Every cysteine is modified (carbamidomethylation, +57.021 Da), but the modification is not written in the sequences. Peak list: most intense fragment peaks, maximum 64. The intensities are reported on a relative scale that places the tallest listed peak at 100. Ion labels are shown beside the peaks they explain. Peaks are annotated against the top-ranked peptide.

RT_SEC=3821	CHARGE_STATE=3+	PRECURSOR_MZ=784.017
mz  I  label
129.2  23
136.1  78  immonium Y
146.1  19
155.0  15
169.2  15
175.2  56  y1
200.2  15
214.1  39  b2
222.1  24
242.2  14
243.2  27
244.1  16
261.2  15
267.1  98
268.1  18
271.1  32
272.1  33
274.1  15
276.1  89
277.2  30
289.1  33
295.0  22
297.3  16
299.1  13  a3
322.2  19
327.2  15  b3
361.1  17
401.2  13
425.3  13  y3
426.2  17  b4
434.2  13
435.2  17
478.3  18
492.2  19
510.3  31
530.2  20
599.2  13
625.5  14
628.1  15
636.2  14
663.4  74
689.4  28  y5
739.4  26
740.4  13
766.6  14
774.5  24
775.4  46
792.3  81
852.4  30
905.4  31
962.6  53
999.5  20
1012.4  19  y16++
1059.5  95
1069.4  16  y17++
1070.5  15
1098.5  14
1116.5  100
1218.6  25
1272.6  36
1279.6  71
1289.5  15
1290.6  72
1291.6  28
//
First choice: VNIVFNYDMPEDSDTYLHR with a sodium ion in place of a proton (+21.982 Da); the site is not settled
Confidence: 0.40
Alternatives: none of these, 0.60
Measured neutral mass: 2349.029 Da

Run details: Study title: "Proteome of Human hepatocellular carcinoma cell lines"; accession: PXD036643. In terms of species, the sample is from Homo sapiens. Sample conditions: run type: fraction series; strain: HCCLM3; material: cultured cells; health: hepatocellular carcinoma; medium: DMEM with 10% fetal bovine serum; extract: whole-cell lysate tryptic peptides, high-pH reversed-phase fractionated; fraction: 4. The digest was prepared with trypsin. Spectra were acquired by HCD fragmentation; the instrument was Q Exactive HF. Fragments were measured at unit resolution, so match them within 0.5 m/z.